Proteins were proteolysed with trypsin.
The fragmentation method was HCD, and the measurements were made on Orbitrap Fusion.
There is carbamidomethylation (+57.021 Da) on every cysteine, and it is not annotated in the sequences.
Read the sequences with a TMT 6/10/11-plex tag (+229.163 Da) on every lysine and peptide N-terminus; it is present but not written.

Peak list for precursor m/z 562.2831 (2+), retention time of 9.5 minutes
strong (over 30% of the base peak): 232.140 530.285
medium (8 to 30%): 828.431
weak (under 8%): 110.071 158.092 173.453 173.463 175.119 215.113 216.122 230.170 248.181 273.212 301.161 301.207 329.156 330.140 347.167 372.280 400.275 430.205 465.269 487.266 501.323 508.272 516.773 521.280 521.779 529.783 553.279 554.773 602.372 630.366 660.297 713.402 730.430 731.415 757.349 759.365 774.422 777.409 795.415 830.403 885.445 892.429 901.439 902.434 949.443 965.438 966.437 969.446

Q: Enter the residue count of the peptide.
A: Number of residues: 8.

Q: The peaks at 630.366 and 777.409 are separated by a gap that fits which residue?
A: Gap 147.043: methionine (M) with oxidation, residue mass 147.035.

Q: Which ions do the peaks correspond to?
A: 175.119 y1; 232.140 y2; 347.167 y3; 301.207 b1; 400.275 b2; 501.323 b3; 630.366 b4; 777.409 b5; 892.429 b6; 949.443 b7; 158.092 y1-NH3; 215.113 y2-NH3; 329.156 y3-H2O; 330.140 y3-NH3; 430.205 y4-CH4SO; 660.297 y6-CH4SO; 759.365 y7-CH4SO; 713.402 b5-CH4SO; 828.431 b6-CH4SO; 273.212 a1; 372.280 a2; 602.372 a4; 530.285 prec-CH4SO^2+; 553.279 prec-H2O^2+; 230.170 tag ion

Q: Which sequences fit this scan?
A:
- AVTEM(+15.99)N(+0.98)GR	high, 99%

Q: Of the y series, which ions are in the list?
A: y1, y2 and y3.

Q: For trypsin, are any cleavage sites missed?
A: Zero missed sites.